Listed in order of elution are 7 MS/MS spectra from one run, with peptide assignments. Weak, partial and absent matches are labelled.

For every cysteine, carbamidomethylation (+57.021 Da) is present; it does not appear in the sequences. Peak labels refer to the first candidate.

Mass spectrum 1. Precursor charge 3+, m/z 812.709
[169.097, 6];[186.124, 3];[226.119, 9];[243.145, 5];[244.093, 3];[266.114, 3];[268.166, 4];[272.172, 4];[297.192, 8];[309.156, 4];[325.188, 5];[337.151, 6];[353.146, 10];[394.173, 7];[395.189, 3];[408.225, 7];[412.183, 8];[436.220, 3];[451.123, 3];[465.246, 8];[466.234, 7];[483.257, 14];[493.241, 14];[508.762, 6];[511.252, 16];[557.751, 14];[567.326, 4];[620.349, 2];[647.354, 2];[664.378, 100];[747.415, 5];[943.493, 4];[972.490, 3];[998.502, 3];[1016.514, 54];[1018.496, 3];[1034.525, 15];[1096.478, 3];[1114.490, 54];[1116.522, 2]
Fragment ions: y9 at 943.493, b6-H2O at 511.252
Hits:
  AAPTTSSSSSPPSPAS(+79.97)PTSLNQGAR - toss-up, 40%
  AAPTTSSSSS(+79.97)PPSPASPTSLNQGAR - long shot, 5%
  other - toss-up, 55%

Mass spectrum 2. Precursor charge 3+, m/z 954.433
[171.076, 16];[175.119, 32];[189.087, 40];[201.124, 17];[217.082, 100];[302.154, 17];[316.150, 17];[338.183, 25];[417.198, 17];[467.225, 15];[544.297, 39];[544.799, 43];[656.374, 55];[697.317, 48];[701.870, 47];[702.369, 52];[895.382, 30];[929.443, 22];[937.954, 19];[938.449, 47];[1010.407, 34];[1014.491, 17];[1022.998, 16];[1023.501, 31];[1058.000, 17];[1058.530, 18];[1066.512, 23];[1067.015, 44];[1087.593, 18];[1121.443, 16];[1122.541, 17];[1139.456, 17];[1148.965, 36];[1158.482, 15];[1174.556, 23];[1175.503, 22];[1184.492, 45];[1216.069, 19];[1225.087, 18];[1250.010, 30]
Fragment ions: y1 +R at 175.119, y6 at 656.374, y10 at 1087.593, y10 2+ at 544.297, y13 2+ +SLD at 701.870, b2 +SE at 217.082, b3 +V at 316.150, b4 +T at 417.198, y18-H3PO4 2+ at 937.954, y20-H3PO4 2+ at 1022.998, y21-H3PO4 2+ at 1066.512, a2 at 189.087, y10 2+ 13C at 544.799, y13 2+ 13C at 702.369, y20-H3PO4 2+ 13C at 1023.501, y21-H3PO4 2+ 13C at 1067.015
Hits:
  SEVTSQSGLS(+79.97)NSSDSLDSSTRPPSVTR - long shot, 35%
  SEVTSQSGLSNS(+79.97)SDSLDSSTRPPSVTR - long shot, 30%
  SEVTSQSGLSNSS(+79.97)DSLDSSTRPPSVTR - long shot, 25%
Protein match: Disks large-associated protein 4 (Dlgap4, B1AZP2)

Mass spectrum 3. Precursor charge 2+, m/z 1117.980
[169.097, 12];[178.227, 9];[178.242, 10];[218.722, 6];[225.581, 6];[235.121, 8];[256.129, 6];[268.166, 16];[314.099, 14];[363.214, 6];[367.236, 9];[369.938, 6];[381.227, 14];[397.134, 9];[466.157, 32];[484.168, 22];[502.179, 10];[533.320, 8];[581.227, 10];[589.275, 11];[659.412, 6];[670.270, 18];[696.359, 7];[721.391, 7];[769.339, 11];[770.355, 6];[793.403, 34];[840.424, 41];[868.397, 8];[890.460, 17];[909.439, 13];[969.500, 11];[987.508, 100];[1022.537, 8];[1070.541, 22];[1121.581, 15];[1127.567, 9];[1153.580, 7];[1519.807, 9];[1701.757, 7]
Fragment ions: y3 +PHK at 381.227, y6 +PSM at 696.359, y7 +P at 793.403, y8 +P at 890.460, y9 +P at 987.508, y3-H2O at 363.214, y9-H2O at 969.500, y10-H3PO4 at 1070.541, b3-H3PO4 at 314.099, b5-H3PO4 at 502.179, b7-H3PO4 at 670.270, b8-H3PO4 at 769.339, b9-H3PO4 at 868.397, internal PA at 169.097, internal PH at 235.121, internal SPA at 256.129, internal PAV at 268.166, internal PAVV at 367.236
Hits:
  (+42.01)-S(+79.97)SDTSPAVVTT(+79.97)PPPPSMPHK - toss-up, 40%
  (+42.01)-SSDTS(+79.97)PAVVTT(+79.97)PPPPSMPHK - long shot, 30%
  (+42.01)-SS(+79.97)DTSPAVVTT(+79.97)PPPPSMPHK - long shot, 20%
Protein match: Gamma-adducin (Add3, Q9QYB5)

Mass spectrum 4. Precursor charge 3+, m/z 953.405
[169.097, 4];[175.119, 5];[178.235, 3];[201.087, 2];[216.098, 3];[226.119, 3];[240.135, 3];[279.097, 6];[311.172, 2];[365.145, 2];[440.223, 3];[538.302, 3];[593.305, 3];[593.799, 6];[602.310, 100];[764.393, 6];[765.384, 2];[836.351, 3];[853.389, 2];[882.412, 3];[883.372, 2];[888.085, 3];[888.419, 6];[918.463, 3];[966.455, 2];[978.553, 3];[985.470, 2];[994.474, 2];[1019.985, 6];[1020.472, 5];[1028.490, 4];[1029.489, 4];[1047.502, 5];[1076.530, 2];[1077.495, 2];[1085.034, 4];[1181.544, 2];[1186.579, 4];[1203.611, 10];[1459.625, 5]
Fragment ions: y1 +R at 175.119, y4 +SYL at 538.302, y6 +PE at 764.393, y10 at 1203.611, y10 2+ at 602.310, b2 +YD at 279.097, y10-NH3 at 1186.579, y10-H2O 2+ at 593.305, y10-NH3 2+ at 593.799, internal SQ at 216.098, internal PGER at 440.223
Hits:
  YDSQLS(+79.97)S(+79.97)NEEKVDPGERPESYLR - toss-up, 40%
  YDS(+79.97)QLS(+79.97)SNEEKVDPGERPESYLR - long shot, 25%
  YDS(+79.97)QLSS(+79.97)NEEKVDPGERPESYLR - long shot, 25%
Protein match: Zinc transporter ZIP6 (Slc39a6, Q8C145)

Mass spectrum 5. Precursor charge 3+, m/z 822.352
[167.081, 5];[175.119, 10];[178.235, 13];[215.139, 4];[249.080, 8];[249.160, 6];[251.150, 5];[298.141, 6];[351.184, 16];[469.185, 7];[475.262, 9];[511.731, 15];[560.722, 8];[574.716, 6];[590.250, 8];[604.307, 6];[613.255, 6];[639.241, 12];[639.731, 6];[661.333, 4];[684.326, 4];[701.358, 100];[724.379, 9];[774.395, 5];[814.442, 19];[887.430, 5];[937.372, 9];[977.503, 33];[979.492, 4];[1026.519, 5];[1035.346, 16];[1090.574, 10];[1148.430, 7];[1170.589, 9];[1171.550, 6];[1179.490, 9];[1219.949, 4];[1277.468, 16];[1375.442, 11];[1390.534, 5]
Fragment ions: y1 +R at 175.119, y4 +AQT at 475.262, y5 +E at 604.307, y6 +P at 701.358, y6 2+ at 351.184, y7 +I at 814.442, y8 +Y at 977.503, b6 at 613.255, b12 at 1375.442, y6-NH3 at 684.326, b10-H3PO4 at 1035.346, b11-H3PO4 at 1148.430, b11-H3PO4 2+ at 574.716, b12-H3PO4 at 1277.468, b12-H3PO4 2+ at 639.241, internal PEA at 298.141
Hits:
  HSSATES(+79.97)ADS(+79.97)IEIYIPEAQTR - likely, 65%
  HS(+79.97)SATESADS(+79.97)IEIYIPEAQTR - long shot, 5%
  other - long shot, 30%

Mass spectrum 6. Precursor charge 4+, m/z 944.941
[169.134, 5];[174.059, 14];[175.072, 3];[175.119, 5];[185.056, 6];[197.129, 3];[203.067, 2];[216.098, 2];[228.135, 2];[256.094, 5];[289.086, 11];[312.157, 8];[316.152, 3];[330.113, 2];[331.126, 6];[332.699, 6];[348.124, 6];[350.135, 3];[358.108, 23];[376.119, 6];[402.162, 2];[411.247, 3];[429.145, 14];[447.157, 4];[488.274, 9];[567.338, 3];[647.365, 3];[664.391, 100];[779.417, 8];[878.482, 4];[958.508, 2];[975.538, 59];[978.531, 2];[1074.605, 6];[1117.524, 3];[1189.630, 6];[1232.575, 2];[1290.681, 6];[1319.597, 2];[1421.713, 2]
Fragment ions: y1 +R at 175.119, y3 +VH at 411.247, y5 +GV at 567.338, y6 +P at 664.391, y6 2+ at 332.699, y7 +D at 779.417, y8 +V at 878.482, y9 +P at 975.538, y9 2+ at 488.274, y10 +V at 1074.605, y11 +D at 1189.630, y12 +T at 1290.681, y13 +M at 1421.713, b1 +(+42.01)-M at 174.059, b2 +D at 289.086, b3 +S at 376.119, b4 +A at 447.157, y6-NH3 at 647.365, y9-NH3 at 958.508, b3-H2O at 358.108, b4-H2O at 429.145, a3 at 348.124, internal VP-CO at 169.134, internal DS-CO at 175.072, internal DS-H2O at 185.056, internal VP at 197.129, internal DS at 203.067, internal SQ at 216.098, internal IN at 228.135, internal DVP at 312.157, internal LSD at 316.152, internal SQD at 331.126, internal SDF at 350.135, internal ASQD at 402.162
Hits:
  (+42.01)-MDSASQDINLNS(+79.97)PNKGVLSDFMTDVPVDPGVVHR - likely, 65%
  (+42.01)-MDSASQDINLNSPNKGVLS(+79.97)DFMTDVPVDPGVVHR - long shot, 20%
  other - long shot, 15%
Protein match: Tumor protein D54 (Tpd52l2, Q9CYZ2)

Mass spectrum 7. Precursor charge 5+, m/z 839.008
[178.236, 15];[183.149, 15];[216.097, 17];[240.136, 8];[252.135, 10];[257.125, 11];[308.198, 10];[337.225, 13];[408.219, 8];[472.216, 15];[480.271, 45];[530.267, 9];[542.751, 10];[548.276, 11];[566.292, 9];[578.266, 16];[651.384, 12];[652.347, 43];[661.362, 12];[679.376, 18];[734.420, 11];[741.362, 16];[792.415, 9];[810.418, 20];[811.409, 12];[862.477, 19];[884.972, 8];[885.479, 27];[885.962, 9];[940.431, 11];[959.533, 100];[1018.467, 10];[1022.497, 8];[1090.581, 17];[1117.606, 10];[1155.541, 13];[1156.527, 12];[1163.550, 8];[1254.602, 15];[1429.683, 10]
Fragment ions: y3 +FNK at 408.219, y5 +PF at 652.347, y7 +PL at 862.477, y8 +P at 959.533, y8 2+ at 480.271, y9 +M at 1090.581, y17 2+ at 884.972, b2 +SQ at 216.097, b4 +QQ at 472.216, b9 2+ at 542.751, b10 +A at 1155.541, b10 2+ at 578.266, b11 +V at 1254.602, internal PGP at 252.135, internal QQ at 257.125, internal PPL at 308.198
Hits:
  SQQQKPEEEAVSSSQS(+79.97)PTATEIPGPLGSGLMPPLPFFNK - toss-up, 50%
  SQQQKPEEEAVSS(+79.97)SQSPTATEIPGPLGSGLMPPLPFFNK - long shot, 10%
  SQQQKPEEEAVSSS(+79.97)QSPTATEIPGPLGSGLMPPLPFFNK - long shot, 10%
  SQQQKPEEEAVS(+79.97)SSQSPTATEIPGPLGSGLMPPLPFFNK - long shot, 5%
  other - long shot, 25%

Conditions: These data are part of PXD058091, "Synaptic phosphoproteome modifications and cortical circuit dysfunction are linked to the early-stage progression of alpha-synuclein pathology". Species of origin: Mus musculus. Conditions of this sample: strain: C57; material: sensorimotor cortex homogenate; treatment: monomeric alpha-synuclein (control); time: 3 months post-injection; extract: phosphopeptide enrichment (PolyMAC). Peptides were generated by digestion with trypsin. The spectra come from Orbitrap Fusion Lumos, and fragmentation was by HCD.